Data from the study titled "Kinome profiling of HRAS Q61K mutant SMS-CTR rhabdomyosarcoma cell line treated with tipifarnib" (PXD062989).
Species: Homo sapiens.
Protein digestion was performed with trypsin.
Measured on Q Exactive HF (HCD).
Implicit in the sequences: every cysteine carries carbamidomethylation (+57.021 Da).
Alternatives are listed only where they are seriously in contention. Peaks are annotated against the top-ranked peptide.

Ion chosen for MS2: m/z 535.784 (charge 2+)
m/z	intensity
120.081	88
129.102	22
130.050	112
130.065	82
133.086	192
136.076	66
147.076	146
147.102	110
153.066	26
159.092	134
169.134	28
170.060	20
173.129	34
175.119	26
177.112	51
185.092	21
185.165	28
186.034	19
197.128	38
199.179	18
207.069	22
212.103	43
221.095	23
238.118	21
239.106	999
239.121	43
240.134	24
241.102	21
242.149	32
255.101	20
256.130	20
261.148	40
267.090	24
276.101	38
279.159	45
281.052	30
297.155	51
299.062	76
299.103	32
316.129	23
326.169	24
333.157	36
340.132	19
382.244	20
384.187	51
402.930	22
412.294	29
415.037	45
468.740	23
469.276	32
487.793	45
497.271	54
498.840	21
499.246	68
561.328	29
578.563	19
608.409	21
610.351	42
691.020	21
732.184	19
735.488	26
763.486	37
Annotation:
147.076	y1
159.092	imm. W
130.050	y1-NH3
497.271	b5
384.187	b4
610.351	b6
333.157	y2
469.276	a5
316.129	y2-NH3
185.092	b2
238.118	b3-H2O
256.130	b3
Putative peptide: SPAQILQWQ (prob. 0.99)
Modified residues: none
Formula: C49H75N13O14
Matched intensity: 19%
Backbone bonds with an ion: 7 of 8
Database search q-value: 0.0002
Species: Bos taurus
Specificity: one end was not made by the enzyme
Residues whose order the peaks leave open: S1-P2